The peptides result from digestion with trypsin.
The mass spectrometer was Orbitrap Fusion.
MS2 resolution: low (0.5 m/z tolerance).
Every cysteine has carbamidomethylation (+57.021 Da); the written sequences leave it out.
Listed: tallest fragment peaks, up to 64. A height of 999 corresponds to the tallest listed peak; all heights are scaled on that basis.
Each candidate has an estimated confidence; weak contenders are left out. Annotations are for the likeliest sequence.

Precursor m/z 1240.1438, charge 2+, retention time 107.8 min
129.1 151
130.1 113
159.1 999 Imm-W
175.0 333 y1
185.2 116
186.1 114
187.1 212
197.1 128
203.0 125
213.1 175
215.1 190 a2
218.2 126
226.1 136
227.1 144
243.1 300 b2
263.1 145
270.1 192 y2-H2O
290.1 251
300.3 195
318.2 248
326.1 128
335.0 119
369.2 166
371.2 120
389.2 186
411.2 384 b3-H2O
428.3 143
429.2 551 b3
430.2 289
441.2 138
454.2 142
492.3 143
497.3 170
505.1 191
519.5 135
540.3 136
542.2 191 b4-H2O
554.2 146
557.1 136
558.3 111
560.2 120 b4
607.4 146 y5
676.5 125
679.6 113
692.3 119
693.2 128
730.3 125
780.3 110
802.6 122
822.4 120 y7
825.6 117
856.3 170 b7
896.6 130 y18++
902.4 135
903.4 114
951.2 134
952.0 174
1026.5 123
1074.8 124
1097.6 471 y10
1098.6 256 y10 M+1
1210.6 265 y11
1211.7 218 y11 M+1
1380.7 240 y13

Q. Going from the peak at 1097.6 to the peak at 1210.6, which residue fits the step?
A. Delta = 113.0; match: leucine or isoleucine (L/I) (residue mass 113.1).

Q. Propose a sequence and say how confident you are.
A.
1. EIWMQPAGSVGLIGFATNATFLR (confidence 99%)

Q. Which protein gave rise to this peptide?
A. Signal peptide peptidase SppA, 67K type (sppA, A0QSH0), residues 134 to 156.

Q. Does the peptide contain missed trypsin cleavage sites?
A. Zero.